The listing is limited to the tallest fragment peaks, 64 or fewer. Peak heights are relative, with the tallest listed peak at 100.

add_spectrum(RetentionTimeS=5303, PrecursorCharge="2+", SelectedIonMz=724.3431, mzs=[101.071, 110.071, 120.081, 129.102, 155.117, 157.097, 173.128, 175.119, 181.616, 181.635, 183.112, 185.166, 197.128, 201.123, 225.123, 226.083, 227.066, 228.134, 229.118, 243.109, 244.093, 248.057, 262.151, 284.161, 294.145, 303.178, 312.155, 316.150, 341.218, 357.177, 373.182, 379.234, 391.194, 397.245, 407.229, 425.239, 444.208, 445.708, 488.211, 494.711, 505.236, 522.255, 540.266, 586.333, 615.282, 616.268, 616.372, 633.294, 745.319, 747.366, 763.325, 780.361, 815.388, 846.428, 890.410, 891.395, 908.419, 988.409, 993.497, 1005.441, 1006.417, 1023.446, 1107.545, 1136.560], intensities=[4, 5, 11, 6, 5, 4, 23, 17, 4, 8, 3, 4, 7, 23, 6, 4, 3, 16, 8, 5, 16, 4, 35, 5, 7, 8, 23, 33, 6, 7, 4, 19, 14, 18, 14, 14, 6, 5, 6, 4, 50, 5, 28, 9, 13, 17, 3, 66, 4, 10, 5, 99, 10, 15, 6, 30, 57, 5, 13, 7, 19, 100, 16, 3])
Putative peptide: (pyro)-QLSLDQFQNESR 99%
Error: -1.6 ppm; Intensity explained: 82%; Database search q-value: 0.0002; Neutral mass: 1446.672 Da
Peaks accounted for: 101.071 Imm-Q, 120.081 Imm-F, 173.128 int. LS-CO, 175.119 y1, 183.112 int. LS-H2O, 197.128 a2, 201.123 int. LS, 225.123 b2, 229.118 int. LD, 243.109 int. QN, 244.093 int. DQ, 262.151 y2, 284.161 a3, 294.145 b3-H2O, 312.155 b3, 316.150 int. SLD, 357.177 int. LDQ, 373.182 y3-H2O, 391.194 y3, 397.245 a4, 407.229 b4-H2O, 425.239 b4, 444.208 int. SLDQ, 445.708 y7-H2O 2+, 488.211 y4-NH3, 505.236 y4, 522.255 b5-H2O, 540.266 b5, 615.282 y5-H2O, 616.268 y5-NH3, 633.294 y5, 780.361 y6, 815.388 b7, 890.410 y7-H2O, 891.395 y7-NH3, 908.419 y7, 1005.441 y8-H2O, 1006.417 y8-NH3, 1023.446 y8
Apparently also in the isolation window: GVAINFVTLDDQR, charge 2, m/z 724.38; its peaks: 157.097 b2, 228.134 b3, 303.178 y2, 341.218 b4, 747.366 y6, 846.428 y7, 993.497 y8, 1107.545 y9

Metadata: Sample organism: Arabidopsis thaliana. The sample: genotype: DCS3 overexpression (HA tag); treatment: immunoprecipitation bait DCS3 (HA tag). Digest: trypsin. These are HCD spectra acquired on Orbitrap Fusion.